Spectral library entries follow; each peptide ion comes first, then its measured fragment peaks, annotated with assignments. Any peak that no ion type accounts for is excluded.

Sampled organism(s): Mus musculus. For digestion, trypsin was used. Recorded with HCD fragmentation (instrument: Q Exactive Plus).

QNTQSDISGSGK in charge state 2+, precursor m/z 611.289
101.072[413][a1+] 129.103[392][y1-H2O+] 130.086[199][y1-NH3+] 147.113[408][y1+] 204.134[278][y2+] 225.098[274][b2-H2O+] 226.082[302][b2-NH3+] 243.109[282][b2+]
291.166[231][y3+] 326.145[300][b3-H2O+] 327.130[288][b3-NH3+] 348.188[311][y4+] 435.220[796][y5+] 548.305[400][y6+] 602.285[840][p-H2O++] 656.267[196][b6-H2O+]
663.333[366][y7+] 750.363[999][y8+] 861.397[295][y9-NH3+] 979.467[319][y10+]
Confidence: 99%

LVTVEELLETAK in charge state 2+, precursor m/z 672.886
102.055[166][imm. E] 129.102[307][y1-H2O+] 130.086[120][y1-NH3+] 147.112[226][y1+] 185.165[999][a2+] 201.123[369][y2-NH3+] 213.159[449][b2+] 296.196[270][b3-H2O+]
314.207[175][b3+] 319.197[227][y3+] 372.177[89][int. EEL] 448.239[188][y4+] 459.209[91][int. TVEE] 561.325[223][y5+] 616.343[99][y11++] 803.451[199][y7+]
914.484[121][y8-H2O+] 932.490[586][y8+] 1031.566[191][y9+] 1132.608[528][y10+]
Confidence: 99%

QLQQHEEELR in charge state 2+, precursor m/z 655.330
101.071[295][a1+] 110.071[315][imm. H] 175.119[384][y1+] 214.154[212][a2+] 224.139[156][b2-H2O+] 242.149[174][b2+] 288.202[474][y2+] 352.196[92][b3-H2O+]
353.181[188][b3-NH3+] 406.697[120][y6++] 525.749[112][y8-H2O++] 526.244[220][y8-NH3++] 546.286[190][y4+] 646.322[649][p-H2O++] 646.817[999][p-NH3++] 675.329[360][y5+]
812.387[534][y6+] 923.423[101][y7-NH3+] 940.445[236][y7+] 1051.481[115][y8-NH3+] 1068.504[310][y8+]
Confidence: 99%

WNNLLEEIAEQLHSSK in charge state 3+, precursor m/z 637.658
147.112[212][y1+] 157.133[111][int. IA-CO] 159.091[999][imm. W] 185.127[121][int. IA] 199.179[152][int. LL-CO] 200.138[220][int. NL-CO] 215.138[209][int. LE-CO] 227.174[131][int. LL]
228.133[217][int. NL] 229.092[197][int. NN] 243.132[205][int. LE] 259.089[131][int. EE] 284.101[371][b2-NH3+] 301.128[224][b2+] 321.175[211][y3+] 342.175[214][int. NNL]
372.175[154][int. LEE] 398.142[120][b3-NH3+] 440.224[122][y4-H2O+] 458.234[367][y4+] 485.257[103][int. LLEE] 511.228[159][b4-NH3+] 571.320[261][y5+] 624.308[146][b5-NH3+]
682.354[131][y6-NH3+] 692.357[108][y12++] 699.375[206][y6+] 753.354[121][b6-NH3+] 810.409[132][y7-H2O+] 828.416[343][y7+] 881.439[116][y8-H2O+] 899.453[863][y8+]
1012.538[230][y9+] 1141.573[226][y10+] 1270.619[238][y11+]
Confidence: 99%